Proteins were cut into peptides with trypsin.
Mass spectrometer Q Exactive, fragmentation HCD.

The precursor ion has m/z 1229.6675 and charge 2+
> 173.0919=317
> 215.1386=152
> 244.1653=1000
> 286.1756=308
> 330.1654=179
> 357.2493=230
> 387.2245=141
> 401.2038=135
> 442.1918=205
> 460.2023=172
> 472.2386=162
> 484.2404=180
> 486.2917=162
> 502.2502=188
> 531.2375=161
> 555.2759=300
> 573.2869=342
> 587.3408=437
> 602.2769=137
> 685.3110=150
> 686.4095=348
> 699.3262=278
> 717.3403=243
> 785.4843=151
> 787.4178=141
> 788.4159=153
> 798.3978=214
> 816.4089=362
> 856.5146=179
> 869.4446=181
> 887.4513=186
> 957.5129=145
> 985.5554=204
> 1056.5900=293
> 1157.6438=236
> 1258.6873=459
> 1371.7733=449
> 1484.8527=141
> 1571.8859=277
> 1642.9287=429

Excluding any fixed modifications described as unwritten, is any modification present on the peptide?
No.

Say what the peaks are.
mz,ion
173.09,b2
215.14,IT internal
244.17,y2
286.18,b3
330.17,ITD internal
357.25,y3
387.22,b4
401.20,AITD internal
484.24,b5-H2O
486.29,y4
502.25,b5
555.28,b6-H2O
573.29,b6
587.34,y5
686.41,y6
699.33,b8-H2O
717.34,b8
788.42,a9
798.40,b9-H2O
816.41,b9
856.51,y8
887.45,b10
985.56,y9
1056.59,y10
1157.64,y11
1258.69,y12
1371.77,y13
1484.85,y14
1571.89,y15
1642.93,y16

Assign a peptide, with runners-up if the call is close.
TAITDASGVASLLTTAEAVVTEIPK, probability 99%